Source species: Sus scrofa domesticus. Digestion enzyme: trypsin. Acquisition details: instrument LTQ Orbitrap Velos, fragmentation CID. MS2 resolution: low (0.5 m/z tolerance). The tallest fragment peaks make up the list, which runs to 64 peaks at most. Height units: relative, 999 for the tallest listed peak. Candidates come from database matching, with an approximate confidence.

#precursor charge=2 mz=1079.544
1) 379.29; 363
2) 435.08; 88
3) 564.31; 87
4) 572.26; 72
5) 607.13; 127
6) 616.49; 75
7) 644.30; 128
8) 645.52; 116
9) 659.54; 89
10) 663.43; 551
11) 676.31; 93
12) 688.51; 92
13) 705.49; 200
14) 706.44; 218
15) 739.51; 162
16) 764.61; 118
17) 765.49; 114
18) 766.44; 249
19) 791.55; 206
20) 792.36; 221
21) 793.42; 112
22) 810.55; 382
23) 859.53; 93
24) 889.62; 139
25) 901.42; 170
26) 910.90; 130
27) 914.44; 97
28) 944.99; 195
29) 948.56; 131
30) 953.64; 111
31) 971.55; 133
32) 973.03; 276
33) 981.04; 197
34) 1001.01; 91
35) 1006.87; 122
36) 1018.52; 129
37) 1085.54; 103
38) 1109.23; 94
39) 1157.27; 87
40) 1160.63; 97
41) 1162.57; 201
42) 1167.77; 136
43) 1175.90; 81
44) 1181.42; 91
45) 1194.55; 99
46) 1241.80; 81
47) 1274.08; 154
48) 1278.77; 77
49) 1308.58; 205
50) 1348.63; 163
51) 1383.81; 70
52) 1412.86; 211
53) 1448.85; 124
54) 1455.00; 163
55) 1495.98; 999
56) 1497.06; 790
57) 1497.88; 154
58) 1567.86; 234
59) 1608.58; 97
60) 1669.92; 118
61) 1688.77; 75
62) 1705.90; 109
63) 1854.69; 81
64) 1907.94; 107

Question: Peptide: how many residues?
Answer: 19 amino acid residues.

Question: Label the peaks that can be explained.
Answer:
379.29,b3+
663.43,y6+
688.51,b6-NH3+
705.49,b6+
810.55,y7+
889.62,b8+
953.64,b17++
1162.57,b10+
1348.63,b12+
1495.98,b13+
1497.06,b13+ isotope
1567.86,y14+
1688.77,b15-NH3+
1705.90,b15+
1907.94,y17+

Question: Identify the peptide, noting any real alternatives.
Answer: IHQVLNPSC(cam)LDAFPLLSAY, probability 0.90

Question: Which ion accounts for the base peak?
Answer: The ion b13+ gives the peak at m/z 1495.98; it corresponds to the first 13 residues (IHQVLNPSCLDAF), charge 1+.